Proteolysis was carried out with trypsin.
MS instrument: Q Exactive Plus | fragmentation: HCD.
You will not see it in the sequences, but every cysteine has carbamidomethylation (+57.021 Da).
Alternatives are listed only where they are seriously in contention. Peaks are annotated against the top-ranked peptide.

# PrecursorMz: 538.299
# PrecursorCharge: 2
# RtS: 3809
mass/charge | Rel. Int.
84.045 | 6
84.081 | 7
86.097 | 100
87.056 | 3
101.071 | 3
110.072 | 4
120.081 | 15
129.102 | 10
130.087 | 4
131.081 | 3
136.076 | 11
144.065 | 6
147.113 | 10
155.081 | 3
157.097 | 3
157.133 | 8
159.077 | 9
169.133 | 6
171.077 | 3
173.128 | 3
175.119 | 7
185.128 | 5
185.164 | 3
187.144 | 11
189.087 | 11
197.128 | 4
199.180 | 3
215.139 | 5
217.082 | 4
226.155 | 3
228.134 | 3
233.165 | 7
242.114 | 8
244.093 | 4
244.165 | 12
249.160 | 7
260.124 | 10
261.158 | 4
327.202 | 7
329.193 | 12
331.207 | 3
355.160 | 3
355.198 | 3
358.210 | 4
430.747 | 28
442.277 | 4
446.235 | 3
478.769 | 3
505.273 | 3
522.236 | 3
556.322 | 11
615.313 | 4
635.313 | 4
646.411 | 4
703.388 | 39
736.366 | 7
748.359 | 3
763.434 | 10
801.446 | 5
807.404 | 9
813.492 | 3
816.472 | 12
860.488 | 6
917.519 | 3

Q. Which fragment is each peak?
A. 86.10 [Imm-L/I], 87.06 [Imm-N], 120.08 [Imm-F], 131.08 [a2], 155.08 [internal GP], 159.08 [b2], 175.12 [y1], 187.14 [internal TI-CO], 197.13 [internal TI-H2O], 215.14 [internal TI], 228.13 [internal NI], 233.17 [internal IF-CO], 242.11 [b3-H2O], 260.12 [b3], 261.16 [internal IF], 329.19 [y3], 355.20 [b4-H2O], 442.28 [y4], 478.77 [y9-H2O 2+], 556.32 [y5], 703.39 [y6], 816.47 [y7], 917.52 [y8]

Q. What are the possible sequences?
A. TGTIFNIGPR (99%)

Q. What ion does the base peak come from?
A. The identity of the m/z 86.097 peak is Imm-L/I: the immonium ion of leucine or isoleucine.

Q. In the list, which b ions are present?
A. b2 and b3.

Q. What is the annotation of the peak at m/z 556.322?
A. m/z 556.322 = y5; the last 5 residues (NIGPR), charge 1+.